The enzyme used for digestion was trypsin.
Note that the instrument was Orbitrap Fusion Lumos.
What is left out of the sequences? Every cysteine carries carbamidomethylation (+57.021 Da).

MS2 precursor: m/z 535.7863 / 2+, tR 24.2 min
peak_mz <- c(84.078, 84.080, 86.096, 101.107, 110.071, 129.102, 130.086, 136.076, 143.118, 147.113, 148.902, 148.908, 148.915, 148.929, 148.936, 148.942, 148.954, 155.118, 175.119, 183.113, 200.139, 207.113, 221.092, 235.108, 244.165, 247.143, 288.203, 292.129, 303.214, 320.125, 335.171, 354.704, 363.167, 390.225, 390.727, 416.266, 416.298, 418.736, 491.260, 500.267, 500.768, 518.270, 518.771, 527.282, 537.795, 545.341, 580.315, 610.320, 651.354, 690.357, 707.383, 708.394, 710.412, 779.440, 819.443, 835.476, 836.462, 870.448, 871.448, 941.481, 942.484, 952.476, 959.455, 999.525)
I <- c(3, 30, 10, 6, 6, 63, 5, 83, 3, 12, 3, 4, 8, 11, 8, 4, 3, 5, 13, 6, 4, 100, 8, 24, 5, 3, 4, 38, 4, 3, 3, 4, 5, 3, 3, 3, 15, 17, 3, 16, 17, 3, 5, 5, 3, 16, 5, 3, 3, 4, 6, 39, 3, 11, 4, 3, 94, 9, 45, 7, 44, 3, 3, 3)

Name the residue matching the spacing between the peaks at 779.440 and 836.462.
Observed difference: 57.022. Matching residue: glycine (G). Residue mass: 57.021.

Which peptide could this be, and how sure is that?
#1 AYGAYQ[Deamidated]LRK - firm

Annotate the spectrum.
imm. K-17 (84.080); imm. L/I (86.096); imm. K (101.107); y(1)-18 (129.102); y(1)-17 (130.086); imm. Y (136.076); y(1) (147.113); a(2) (207.113); internal-YG (221.092); b(2) (235.108); b(3) (292.129); y(2) (303.214); a(4) (335.171); y(5)^2 (354.704); b(4) (363.167); y(6)^2 (390.225); y(3) (416.298); y(7)^2 (418.736); y(8)^2 (500.267); y(8)^2 13C (500.768); y(4) (545.341); y(6) (779.440); y(7)-17 (819.443); y(7) (836.462); y(8) (999.525)

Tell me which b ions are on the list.
b2, b3 and b4.